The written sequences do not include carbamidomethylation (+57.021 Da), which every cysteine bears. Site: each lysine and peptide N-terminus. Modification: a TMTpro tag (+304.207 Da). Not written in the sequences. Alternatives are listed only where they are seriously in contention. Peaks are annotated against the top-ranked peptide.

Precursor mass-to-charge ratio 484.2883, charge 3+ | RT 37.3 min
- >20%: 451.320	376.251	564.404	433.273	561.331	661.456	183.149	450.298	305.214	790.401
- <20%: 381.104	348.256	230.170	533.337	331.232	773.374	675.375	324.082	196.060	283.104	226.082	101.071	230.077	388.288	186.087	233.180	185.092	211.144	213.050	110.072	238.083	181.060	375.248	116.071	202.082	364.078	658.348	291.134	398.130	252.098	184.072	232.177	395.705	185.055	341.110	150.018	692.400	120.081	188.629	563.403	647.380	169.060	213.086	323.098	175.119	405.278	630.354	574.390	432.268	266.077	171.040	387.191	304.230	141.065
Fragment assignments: 101.071 Q immonium; 183.149 int PL-CO; 185.092 int DP-CO; 186.087 int GQ; 202.082 int ND-CO; 211.144 int PL; 213.086 int DP; 230.077 int ND; 305.214 intact tag; 331.232 y3^2; 348.256 a1; 376.251 b1; 405.278 a2; 433.273 b2; 451.320 y1; 533.337 a3; 561.331 b3; 564.404 y2; 647.380 a4; 658.348 b4-NH3; 661.456 y3; 675.375 b4; 773.374 b5-NH3; 790.401 b5
Interpretation: AGQNDPLK
Match confidence: 0.99
Molecular formula: C51[13C]14H109N13[15N]4O19; Precursor mass error: -0.4 ppm; Intensity explained: 74%; Backbone bonds with an ion: 7 of 7; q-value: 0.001; Species: Homo sapiens; Peptide ends: one end was not made by the enzyme; Stretches of unproven order: none

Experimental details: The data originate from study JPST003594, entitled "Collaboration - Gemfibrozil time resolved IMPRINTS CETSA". The sample derives from Homo sapiens. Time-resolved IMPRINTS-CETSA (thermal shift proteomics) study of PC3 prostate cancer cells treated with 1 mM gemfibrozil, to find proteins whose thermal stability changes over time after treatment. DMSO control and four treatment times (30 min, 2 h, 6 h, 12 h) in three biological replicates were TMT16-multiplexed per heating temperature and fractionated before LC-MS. The sample: strain: PC3; fraction: 8. Protein digestion was performed with trypsin. The spectra come from Q Exactive, and fragmentation was by HCD.